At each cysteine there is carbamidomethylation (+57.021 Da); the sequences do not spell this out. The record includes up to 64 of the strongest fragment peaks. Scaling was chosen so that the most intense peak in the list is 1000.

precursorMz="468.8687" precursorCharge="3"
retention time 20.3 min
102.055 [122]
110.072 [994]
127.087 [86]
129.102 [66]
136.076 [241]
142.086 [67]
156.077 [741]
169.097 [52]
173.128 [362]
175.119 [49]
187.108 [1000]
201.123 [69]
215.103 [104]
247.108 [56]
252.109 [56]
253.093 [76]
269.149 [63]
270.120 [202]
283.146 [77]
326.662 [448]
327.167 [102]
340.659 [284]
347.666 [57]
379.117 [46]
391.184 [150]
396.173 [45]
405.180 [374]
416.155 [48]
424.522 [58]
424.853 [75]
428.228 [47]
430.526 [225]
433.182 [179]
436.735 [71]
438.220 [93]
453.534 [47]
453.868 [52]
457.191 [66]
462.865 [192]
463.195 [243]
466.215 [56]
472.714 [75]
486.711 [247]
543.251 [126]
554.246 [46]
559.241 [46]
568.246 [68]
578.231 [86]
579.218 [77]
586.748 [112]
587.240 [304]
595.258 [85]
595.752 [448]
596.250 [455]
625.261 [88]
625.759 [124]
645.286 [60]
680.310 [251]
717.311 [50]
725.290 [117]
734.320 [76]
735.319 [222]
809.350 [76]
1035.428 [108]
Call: DVGRDHEYYNH
Chance of being right: 99%
Mods: none
Chemical formula: C60H81N19O21
Monoisotopic mass: 1403.5854 Da
Mass error: -0.8 ppm
Bonds covered: 9 of 10
From protein: NADH:ubiquinone reductase (non-electrogenic) (BN1205_082690, B9PTW2)
Location: 647-657
Precursor neutral mass: 1403.584 Da
Peak assignments: 102.055 imm(E), 110.072 imm(H), 136.076 imm(Y), 156.077 y1, 187.108 a2, 215.103 b2, 252.109 y2-H2O, 253.093 y2-NH3, 270.120 y2, 340.659 b6(2+), 396.173 b7-H2O(2+), 405.180 b7(2+), 416.155 y3-NH3, 428.228 b4, 430.526 y10(3+), 433.182 y3, 462.865 prec-H2O(3+), 463.195 prec-NH3(3+), 466.215 internal-GRDH, 486.711 b8(2+), 543.251 b5, 559.241 b9-H2O(2+), 568.246 b9(2+), 579.218 y4-NH3, 586.748 y9-H2O(2+), 587.240 y9-NH3(2+), 595.752 y9(2+), 596.250 y4, 625.261 b10(2+), 625.759 b10(2+) 13C, 645.286 y10(2+), 680.310 b6, 725.290 y5, 809.350 b7

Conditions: Sampled organism(s): Toxoplasma gondii RH. The study sought to identify conoid-associated proteins in Toxoplasma gondii tachyzoites by proximity biotinylation (BioID). Three apical bait proteins (SAS6L, RNG2, MORN3) were fused to the biotin ligase BirA*, and streptavidin-enriched proteins were compared with those from the untagged parental line by label-free spectral counting. Conditions of this sample: strain: RH Δku80 TATi; material: tachyzoites; treatment: biotin; dose: 150 µM; time: 24 h; medium: ED1 medium in human foreskin fibroblasts; extract: streptavidin pulldown. The proteins had been digested by trypsin. Instrument for these spectra: Q Exactive.